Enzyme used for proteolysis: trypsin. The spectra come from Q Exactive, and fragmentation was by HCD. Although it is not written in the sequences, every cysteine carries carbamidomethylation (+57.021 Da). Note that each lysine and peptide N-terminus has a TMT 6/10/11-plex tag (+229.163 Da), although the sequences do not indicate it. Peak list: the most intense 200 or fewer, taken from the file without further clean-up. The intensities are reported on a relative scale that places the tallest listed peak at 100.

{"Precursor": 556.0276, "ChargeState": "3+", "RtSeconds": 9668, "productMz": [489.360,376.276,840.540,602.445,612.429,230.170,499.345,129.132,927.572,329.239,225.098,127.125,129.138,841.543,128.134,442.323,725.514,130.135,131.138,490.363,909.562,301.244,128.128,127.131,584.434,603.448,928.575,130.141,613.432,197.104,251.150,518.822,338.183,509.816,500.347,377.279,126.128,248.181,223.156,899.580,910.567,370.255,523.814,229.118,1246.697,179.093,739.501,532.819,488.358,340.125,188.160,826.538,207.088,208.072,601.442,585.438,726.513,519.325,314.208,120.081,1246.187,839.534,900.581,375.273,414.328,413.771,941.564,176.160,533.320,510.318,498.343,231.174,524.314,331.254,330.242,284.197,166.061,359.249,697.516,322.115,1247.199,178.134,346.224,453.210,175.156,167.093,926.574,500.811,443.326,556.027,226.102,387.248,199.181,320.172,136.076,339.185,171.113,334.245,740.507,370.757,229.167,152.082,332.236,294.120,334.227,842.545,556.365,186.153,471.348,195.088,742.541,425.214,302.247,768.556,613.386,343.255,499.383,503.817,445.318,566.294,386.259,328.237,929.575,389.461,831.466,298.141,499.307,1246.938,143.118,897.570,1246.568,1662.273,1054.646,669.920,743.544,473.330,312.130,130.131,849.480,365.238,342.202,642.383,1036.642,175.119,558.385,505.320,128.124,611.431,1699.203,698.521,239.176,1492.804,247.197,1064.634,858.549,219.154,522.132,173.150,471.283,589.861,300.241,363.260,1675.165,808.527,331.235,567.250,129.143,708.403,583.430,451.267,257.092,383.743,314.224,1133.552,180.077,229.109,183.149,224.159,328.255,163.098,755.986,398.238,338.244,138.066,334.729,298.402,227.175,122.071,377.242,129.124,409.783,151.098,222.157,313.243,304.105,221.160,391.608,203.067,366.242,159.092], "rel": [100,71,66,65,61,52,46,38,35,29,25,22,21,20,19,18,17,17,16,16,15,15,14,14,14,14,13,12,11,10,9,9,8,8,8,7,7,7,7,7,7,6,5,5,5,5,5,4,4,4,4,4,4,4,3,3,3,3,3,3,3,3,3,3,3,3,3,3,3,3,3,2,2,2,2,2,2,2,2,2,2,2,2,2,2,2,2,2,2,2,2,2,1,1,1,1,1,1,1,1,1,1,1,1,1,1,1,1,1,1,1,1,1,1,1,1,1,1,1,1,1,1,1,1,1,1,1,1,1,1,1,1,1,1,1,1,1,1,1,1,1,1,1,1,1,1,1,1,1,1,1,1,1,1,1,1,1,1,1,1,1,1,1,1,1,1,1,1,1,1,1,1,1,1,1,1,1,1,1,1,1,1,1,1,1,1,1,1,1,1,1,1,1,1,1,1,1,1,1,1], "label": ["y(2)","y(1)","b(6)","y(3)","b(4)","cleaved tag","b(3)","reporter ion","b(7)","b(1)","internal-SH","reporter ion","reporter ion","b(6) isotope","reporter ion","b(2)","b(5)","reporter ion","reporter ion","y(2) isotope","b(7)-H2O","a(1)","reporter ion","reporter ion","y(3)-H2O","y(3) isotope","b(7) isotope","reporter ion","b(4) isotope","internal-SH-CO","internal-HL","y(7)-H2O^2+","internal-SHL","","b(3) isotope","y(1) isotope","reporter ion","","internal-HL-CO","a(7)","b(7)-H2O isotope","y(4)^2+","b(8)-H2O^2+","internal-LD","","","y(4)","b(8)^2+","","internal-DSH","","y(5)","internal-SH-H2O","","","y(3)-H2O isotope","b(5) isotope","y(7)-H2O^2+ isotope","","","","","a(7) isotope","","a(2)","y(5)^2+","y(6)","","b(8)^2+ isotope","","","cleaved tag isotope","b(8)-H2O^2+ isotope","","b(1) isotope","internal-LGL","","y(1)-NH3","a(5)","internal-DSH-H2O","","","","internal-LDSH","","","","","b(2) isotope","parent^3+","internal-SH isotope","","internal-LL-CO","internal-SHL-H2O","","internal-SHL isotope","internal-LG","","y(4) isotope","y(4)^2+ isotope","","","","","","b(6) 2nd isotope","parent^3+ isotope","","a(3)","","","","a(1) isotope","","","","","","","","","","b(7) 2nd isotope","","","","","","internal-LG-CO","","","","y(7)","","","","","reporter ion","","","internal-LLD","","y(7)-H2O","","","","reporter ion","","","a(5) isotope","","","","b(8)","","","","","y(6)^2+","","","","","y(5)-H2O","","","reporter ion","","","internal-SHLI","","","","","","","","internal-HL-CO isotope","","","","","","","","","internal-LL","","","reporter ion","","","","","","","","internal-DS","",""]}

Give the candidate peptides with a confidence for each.
VLGLLDSHLIK, 0.99

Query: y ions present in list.
y1, y2, y3, y4, y5, y6 and y7.

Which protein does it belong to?
14-3-3 protein sigma (SFN, P31947), residues 99 to 109.